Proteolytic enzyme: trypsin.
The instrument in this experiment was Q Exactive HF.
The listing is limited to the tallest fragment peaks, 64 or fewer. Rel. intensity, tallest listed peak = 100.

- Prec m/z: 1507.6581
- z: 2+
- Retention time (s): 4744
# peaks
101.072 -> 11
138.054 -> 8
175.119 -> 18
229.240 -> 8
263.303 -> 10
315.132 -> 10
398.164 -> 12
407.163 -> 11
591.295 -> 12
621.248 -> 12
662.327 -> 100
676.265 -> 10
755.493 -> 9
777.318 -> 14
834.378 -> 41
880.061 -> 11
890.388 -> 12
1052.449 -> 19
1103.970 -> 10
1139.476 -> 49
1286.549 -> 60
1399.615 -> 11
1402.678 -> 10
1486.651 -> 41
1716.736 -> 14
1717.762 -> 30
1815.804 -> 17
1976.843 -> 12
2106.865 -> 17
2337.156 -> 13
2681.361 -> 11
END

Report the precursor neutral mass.
3013.302 Da, found by subtracting 1.00728 from the m/z and multiplying the difference by 2.

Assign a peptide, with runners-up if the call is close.
YDQATDTIMC(cam)VTESIFSSMGDAGEMVR
ID confidence: 0.90

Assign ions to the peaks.
imm Q at 101.072; y1+ at 175.119; int. DQA at 315.132; b3+ at 407.163; y5+ at 591.295; y6+ at 662.327; b6-H2O+ at 676.265; b7-H2O+ at 777.318; y8+ at 834.378; b8-H2O+ at 890.388; y10+ at 1052.449; y11+ at 1139.476; y12+ at 1286.549; y13+ at 1399.615; y14+ at 1486.651; y16+ at 1716.736; y17+ at 1815.804; y19+ at 2106.865

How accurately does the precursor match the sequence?
Since the calculated m/z is 1507.6479, the error works out to +6.7 ppm.

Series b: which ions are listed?
b3.

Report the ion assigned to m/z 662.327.
Identity of m/z 662.327: y6+ - the last 6 residues (AGEMVR), charge 1+.